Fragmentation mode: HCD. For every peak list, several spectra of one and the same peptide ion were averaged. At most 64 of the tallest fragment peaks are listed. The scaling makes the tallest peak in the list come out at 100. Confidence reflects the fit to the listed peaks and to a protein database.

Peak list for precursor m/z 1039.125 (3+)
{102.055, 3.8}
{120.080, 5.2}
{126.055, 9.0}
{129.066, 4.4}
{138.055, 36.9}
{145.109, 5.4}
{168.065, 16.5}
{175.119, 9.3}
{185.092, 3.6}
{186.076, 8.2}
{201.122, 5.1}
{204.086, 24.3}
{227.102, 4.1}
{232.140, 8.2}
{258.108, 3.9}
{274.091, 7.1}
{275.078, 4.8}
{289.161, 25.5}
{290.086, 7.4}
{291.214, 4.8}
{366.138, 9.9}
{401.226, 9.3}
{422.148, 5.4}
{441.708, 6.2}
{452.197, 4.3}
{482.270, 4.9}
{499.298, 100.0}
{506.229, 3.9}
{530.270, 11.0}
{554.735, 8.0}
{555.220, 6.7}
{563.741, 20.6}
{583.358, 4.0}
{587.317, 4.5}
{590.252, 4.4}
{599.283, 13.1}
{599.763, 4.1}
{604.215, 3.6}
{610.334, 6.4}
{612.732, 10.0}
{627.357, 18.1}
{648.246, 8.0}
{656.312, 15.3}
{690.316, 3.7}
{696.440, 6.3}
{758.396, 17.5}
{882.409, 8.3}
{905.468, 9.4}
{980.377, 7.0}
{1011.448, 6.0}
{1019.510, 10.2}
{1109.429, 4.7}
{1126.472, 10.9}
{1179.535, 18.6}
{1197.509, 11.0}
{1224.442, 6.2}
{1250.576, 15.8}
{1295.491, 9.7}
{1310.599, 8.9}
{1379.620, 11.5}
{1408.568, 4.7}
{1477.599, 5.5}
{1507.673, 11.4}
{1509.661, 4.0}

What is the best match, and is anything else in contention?
1. [+144.1021]-AGGAES[+79.9663]GPEEDALSLGAEAC[+57.0215]NFMQPLGGR: near certain

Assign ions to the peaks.
175.119 -> y1+, 232.140 -> y2+, 289.161 -> y3+, 499.298 -> y5+, 627.357 -> y6+, 758.396 -> y7+, 905.468 -> y8+, 1019.510 -> y9+, 1179.535 -> y10+, 1250.576 -> y11+, 1379.620 -> y12+, 690.316 -> y12++, 1507.673 -> y14+, 401.226 -> b4+, 530.270 -> b5+, 980.377 -> b9+, 1109.429 -> b10+, 1224.442 -> b11+, 1295.491 -> b12+, 1408.568 -> b13+, 482.270 -> y5-NH3+, 610.334 -> y6-NH3+, 599.283 -> b6-H3PO4+, 656.312 -> b7-H3PO4+, 882.409 -> b9-H3PO4+, 1011.448 -> b10-H3PO4+, 1126.472 -> b11-H3PO4+, 1197.509 -> b12-H3PO4+, 1310.599 -> b13-H3PO4+, 1477.599 -> b14-H2O+, 129.066 -> int(GA), 201.122 -> int(LS), 227.102 -> int(PE), 258.108 -> int(GAE), 275.078 -> int(C[+57.0215]N), 422.148 -> int(C[+57.0215]NF), 102.055 -> imm. E, 120.080 -> imm. F, 145.109 -> intact tag

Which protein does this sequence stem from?
Synaptopodin 2-like protein (Synpo2l, Q8BWB1), residues 662 to 690.

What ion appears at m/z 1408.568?
m/z: 1408.568 | Ion: b13+ | Description: the first 13 residues (AGGAESGPEEDAL), charge 1+

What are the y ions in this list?
y1, y2, y3, y5, y6, y7, y8, y9, y10, y11, y12 and y14.

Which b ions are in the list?
b4, b5, b9, b10, b11, b12 and b13.